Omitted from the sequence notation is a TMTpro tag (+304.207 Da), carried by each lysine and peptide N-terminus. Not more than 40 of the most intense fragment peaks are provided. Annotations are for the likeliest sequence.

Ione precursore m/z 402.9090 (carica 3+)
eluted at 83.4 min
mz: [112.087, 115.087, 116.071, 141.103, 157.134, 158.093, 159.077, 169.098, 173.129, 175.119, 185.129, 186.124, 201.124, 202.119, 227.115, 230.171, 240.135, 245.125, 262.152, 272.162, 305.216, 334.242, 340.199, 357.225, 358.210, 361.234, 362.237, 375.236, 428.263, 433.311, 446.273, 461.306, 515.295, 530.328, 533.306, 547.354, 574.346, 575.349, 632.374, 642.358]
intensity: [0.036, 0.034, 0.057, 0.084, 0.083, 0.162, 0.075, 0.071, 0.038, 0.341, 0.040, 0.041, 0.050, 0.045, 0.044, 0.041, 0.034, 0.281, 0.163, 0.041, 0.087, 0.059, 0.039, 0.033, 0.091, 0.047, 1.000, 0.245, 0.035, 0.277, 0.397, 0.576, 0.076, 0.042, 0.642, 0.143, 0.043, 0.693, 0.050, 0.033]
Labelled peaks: 175.119 y1, 262.152 y2, 375.236 y3, 446.273 y4, 533.306 y5, 632.374 y6, 362.237 b1, 461.306 b2, 575.349 b3, 158.093 y1-NH3, 245.125 y2-NH3, 357.225 y3-H2O, 358.210 y3-NH3, 428.263 y4-H2O, 515.295 y5-H2O, 334.242 a1, 433.311 a2, 547.354 a3, 157.134 internal AL-CO, 159.077 internal SA, 173.129 internal LS-CO, 185.129 internal AL, 201.124 internal LS, 272.162 internal SAL, 112.087 R-NH3 immonium, 305.216 cleaved tag
Proposed sequence: GVNVSALSR - confident
PTMs: only the fixed ones; Formula: C45[13C]7H92N14[15N]2O16; Calculated mass: 1205.7053 Da; Matched intensity: 90%; Cleavages seen: 8 of 8; Taxon: Mus musculus; Order not shown by the fragments: none

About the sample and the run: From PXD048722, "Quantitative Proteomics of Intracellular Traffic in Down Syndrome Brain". The sample derives from Mus musculus. Cortex synaptic (Triton-insoluble) fraction; urea/thiourea extraction, barocycler trypsin digestion, TMTpro 16plex labelling, high-pH reversed-phase fractionation with concatenation; nanoLC C18 on Orbitrap Eclipse with FAIMS (CV -45/-60/-75), HCD MS2. Recorded for this sample: strain: Ts65Dn x B6C3F1 offspring; material: cerebral cortex synaptic fraction; extract: Triton-insoluble synaptic fraction. Cleaved with trypsin.